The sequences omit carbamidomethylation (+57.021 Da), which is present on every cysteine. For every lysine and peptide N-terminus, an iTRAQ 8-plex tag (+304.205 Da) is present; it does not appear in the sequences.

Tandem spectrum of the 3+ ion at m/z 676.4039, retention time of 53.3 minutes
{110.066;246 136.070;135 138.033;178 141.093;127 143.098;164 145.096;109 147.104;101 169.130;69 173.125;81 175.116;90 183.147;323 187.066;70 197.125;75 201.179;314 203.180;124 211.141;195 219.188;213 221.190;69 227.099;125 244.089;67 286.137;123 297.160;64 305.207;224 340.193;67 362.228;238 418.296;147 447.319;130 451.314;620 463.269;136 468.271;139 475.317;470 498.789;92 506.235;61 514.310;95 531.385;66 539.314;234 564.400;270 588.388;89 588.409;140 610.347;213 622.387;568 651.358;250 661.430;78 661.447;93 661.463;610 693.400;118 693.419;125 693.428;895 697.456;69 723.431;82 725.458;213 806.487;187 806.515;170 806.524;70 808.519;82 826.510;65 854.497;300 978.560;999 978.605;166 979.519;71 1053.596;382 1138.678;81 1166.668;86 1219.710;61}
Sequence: GIFAIGDVAAFPLK (high)
Mods: only the fixed ones | Formula: C83[13C]14H155N21[15N]2O23 | Monoisotopic mass: 2026.2077 Da | Bond coverage: 10 of 13 | Precursor neutral mass: 2026.190 Da | Residues whose order the peaks leave open: G6-D7, V8-A10
Fragment ions:
| m/z | ion |
|---|---|
| 451.314 | y1+ |
| 564.400 | y2+ |
| 661.463 | y3+ |
| 808.519 | y4+ |
| 362.228 | b1+ |
| 475.317 | b2+ |
| 622.387 | b3+ |
| 693.428 | b4+ |
| 806.515 | b5+ |
| 978.560 | b7+ |
| 1219.710 | b10+ |
| 447.319 | a2+ |

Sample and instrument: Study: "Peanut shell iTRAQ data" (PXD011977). The origin of the sample is Arachis hypogaea. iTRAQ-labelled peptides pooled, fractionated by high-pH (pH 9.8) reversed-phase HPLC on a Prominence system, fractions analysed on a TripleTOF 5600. Conditions of this sample: run type: fraction series; material: shell; extract: high-pH reversed-phase peptide fraction; itraq channels: mixed treatment conditions. Protease: trypsin. Instrument for these spectra: TripleTOF 5600.